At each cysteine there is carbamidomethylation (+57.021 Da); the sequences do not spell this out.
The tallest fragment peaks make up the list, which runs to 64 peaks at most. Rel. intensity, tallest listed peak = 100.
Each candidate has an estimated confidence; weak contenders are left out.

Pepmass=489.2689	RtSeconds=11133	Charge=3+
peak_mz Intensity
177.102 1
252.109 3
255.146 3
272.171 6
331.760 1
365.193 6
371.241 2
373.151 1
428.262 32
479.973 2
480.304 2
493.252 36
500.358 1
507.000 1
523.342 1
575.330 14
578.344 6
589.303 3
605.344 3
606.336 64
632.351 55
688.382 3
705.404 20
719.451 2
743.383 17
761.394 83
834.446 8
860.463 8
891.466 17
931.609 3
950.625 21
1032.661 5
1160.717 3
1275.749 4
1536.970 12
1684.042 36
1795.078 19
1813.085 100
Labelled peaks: b2 252.109; y2-NH3 255.146; y2 272.171; b3 365.193; y3 371.241; y4 428.262; b4 493.252; y5 575.330; a5 578.344; b5-NH3 589.303; b5 606.336; y6 632.351; b6-NH3 688.382; b6 705.404; y7-H2O 743.383; y7 761.394; b7 834.446; y8 860.463; b8 891.466
Top candidate: NHLQLVEGFGVPR, probability 0.99
Modified residues: none | Molecular formula: C66H104N20O18 | Monoisotopic mass: 1464.7837 Da | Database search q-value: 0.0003 | Observed mass: 1464.785 Da | Stretches of unproven order: N1-H2, P12-R13

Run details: Derived from Physcomitrium patens. The proteins were cleaved with trypsin. Note that the instrument was LTQ Orbitrap Velos.